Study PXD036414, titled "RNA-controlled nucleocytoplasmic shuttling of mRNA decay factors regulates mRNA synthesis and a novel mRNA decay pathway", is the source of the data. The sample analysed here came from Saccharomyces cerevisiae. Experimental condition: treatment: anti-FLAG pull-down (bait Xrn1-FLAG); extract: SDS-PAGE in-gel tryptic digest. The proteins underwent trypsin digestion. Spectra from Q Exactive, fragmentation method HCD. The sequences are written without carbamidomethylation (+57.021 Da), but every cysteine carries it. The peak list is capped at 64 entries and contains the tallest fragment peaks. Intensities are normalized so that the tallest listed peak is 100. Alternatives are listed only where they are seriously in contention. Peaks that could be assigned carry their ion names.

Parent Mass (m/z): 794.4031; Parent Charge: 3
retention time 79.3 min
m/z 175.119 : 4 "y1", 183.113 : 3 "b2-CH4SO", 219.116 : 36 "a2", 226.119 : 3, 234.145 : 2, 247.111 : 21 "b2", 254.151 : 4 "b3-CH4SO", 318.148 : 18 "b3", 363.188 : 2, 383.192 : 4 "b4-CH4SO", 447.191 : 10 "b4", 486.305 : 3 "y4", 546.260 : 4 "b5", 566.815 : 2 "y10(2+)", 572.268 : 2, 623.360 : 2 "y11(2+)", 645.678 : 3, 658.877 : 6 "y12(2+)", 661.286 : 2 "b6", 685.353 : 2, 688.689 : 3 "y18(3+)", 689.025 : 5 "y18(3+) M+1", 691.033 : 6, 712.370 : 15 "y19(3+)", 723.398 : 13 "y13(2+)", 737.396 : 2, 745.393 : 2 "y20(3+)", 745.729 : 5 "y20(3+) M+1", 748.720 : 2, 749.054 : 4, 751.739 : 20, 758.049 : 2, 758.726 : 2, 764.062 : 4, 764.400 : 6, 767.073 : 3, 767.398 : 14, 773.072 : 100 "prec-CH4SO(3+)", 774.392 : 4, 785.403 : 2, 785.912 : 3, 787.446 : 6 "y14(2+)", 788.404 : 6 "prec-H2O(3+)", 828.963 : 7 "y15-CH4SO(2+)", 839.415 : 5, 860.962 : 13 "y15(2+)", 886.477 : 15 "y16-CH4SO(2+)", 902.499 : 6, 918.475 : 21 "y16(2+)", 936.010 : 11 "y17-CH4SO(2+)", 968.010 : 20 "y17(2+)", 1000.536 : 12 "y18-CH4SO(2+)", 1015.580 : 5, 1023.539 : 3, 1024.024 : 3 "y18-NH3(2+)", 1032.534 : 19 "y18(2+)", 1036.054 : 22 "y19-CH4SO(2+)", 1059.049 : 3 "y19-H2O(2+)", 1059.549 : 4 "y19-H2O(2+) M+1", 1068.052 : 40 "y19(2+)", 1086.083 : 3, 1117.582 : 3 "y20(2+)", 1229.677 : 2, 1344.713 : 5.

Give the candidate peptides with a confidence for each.
M(+15.99)VAEVDM(+15.99)KEALASGQFRPLTR
Chance of being right: 99%